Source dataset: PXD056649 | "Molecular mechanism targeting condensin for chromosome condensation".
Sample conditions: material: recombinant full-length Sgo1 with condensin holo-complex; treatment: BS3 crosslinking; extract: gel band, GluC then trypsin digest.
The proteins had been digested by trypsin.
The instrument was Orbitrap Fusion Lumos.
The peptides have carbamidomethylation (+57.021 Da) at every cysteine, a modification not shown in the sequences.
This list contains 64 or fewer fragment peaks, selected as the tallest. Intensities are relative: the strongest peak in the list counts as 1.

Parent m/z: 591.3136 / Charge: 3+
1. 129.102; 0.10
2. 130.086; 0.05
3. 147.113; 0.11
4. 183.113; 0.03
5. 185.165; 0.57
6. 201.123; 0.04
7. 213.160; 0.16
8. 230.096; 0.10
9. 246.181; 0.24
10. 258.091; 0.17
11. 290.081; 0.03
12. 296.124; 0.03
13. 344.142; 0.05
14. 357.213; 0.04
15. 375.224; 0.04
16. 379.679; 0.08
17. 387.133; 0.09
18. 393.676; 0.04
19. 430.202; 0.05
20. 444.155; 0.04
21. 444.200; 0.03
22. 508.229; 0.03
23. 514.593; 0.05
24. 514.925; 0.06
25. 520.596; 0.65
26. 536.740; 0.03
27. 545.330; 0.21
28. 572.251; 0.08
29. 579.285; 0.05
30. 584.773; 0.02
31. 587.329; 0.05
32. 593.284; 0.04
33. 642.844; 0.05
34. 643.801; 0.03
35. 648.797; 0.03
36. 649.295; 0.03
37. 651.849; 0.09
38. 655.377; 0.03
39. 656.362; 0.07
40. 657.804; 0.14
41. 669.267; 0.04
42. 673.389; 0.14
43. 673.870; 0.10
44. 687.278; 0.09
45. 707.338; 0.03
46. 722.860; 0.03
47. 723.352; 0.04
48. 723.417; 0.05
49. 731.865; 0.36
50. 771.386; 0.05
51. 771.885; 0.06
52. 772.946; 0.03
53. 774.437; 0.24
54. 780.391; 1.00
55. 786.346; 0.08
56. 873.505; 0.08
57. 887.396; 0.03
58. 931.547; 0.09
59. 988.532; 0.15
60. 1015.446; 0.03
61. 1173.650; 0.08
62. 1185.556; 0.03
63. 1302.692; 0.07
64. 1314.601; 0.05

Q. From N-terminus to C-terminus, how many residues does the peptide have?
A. Peptide length = 16 residues.

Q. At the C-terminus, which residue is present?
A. K, lysine.

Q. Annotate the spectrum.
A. y1 +K = 147.113, y2 +V = 246.181, y3 +E = 375.224, y5 +GL = 545.330, y6 +Q = 673.389, y7 +T = 774.437, y8 +V = 873.505, y9 +D = 988.532, y11 +GK = 1173.650, y11^2 = 587.329, y12 +E = 1302.692, y12^2 = 651.849, y13^2 +C = 731.865, y14^2 +P = 780.391, y14^3 = 520.596, b2 +LV = 213.160, y1-18 = 129.102, y1-17 = 130.086, y3-18 = 357.213, y6-18 = 655.377, y6-17 = 656.362, y12-18^2 = 642.844, y13-18^2 = 722.860, y13-17^2 = 723.352, y14-18^2 = 771.386, y14-17^2 = 771.885, a2 = 185.165, int VT-18 = 183.113, int VT = 201.123, int PC-28 = 230.096, int PC = 258.091, int CE = 290.081, int PCE = 387.133, int PCEG = 444.155, int PCEGK = 572.251, int PCEGKD = 687.278

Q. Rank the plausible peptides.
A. LVPCEGKDVTQGLEVK, 99%